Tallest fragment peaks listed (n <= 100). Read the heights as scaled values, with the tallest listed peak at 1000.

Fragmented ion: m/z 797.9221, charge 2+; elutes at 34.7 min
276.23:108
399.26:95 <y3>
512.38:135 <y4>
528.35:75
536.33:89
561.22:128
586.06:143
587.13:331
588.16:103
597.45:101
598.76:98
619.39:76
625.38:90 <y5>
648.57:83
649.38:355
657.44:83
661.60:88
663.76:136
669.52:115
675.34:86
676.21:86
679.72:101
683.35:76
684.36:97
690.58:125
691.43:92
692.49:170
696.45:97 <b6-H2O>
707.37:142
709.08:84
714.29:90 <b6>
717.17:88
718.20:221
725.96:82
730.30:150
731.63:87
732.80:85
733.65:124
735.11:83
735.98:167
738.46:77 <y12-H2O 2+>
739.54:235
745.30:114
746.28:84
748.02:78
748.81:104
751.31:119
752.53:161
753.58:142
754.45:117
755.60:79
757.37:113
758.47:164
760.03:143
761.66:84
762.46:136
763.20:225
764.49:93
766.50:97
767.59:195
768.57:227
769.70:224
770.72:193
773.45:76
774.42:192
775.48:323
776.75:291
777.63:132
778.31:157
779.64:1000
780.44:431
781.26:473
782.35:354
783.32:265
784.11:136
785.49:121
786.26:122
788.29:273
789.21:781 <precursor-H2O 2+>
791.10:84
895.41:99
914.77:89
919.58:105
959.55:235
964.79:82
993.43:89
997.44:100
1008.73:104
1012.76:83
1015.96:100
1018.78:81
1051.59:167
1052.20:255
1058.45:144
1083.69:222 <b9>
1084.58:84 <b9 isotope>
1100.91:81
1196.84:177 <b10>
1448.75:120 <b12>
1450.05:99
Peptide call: TIEELQQKILC[Trioxidation]TK
Assignment confidence: 35%
Alternative assignments: anything else, 65%
Neutral mass: 1593.830 Da

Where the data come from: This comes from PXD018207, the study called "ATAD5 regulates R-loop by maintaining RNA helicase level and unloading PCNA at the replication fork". This sample is of Homo sapiens origin. Conditions of this sample: strain: HEK293T; material: nuclear extract; extract: Strep-Tactin pull-down. The peptides result from digestion with trypsin. Fragmentation was carried out by CID, with Orbitrap Fusion Lumos as the instrument. Fragment masses are of low resolution, good to about 0.5 m/z.